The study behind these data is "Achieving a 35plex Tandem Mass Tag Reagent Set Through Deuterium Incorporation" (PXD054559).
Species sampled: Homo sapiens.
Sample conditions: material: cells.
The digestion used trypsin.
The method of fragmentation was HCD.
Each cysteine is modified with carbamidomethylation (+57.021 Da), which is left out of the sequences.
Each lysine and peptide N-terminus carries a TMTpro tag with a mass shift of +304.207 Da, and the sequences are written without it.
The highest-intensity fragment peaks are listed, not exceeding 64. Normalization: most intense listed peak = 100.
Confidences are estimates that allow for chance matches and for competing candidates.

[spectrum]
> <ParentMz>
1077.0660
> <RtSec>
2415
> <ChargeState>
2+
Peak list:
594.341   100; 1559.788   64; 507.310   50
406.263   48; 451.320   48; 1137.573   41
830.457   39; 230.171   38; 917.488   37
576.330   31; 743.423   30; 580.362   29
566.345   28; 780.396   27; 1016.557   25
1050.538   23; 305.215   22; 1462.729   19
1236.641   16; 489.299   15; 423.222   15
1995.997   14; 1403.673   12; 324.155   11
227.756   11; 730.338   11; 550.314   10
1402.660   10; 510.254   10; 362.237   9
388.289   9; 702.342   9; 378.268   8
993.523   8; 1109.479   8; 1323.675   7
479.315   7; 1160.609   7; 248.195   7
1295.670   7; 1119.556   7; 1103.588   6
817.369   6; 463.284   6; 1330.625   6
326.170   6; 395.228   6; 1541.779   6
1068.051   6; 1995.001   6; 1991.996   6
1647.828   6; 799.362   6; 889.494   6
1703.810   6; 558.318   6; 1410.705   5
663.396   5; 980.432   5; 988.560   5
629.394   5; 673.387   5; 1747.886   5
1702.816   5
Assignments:
305.215: tag ion
324.155: PPE internal
326.170: PEV internal
378.268: a1
406.263: b1
423.222: PPEV internal
451.320: y1
479.315: a2
489.299: b2-18
507.310: b2
510.254: PPEVS internal
566.345: a3
576.330: b3-18
580.362: y2
594.341: b3
673.387: b4-18
743.423: y3
780.396: y11^2
830.457: y4
889.494: a6
917.488: b6
988.560: a7
993.523: y5
1016.557: b7
1050.538: y6
1068.051: parent-18^2
1103.588: b8
1119.556: y7-18
1137.573: y7
1160.609: b9
1236.641: y8
1295.670: a10
1323.675: b10
1410.705: b11
1462.729: y10
1541.779: y11-18
1559.788: y11
1702.816: b13
1703.810: b13 isotope
Sequences that fit:
1. TTSPPEVSGYSYEK, probability 99%
Mods: only the fixed ones
Calculated monoisotopic mass: 2152.1185 Da
Error: -0.5 ppm
Protein: Microtubule-associated protein 1B (MAP1B, P46821)
Protein positions: 1963-1976
Organism: Homo sapiens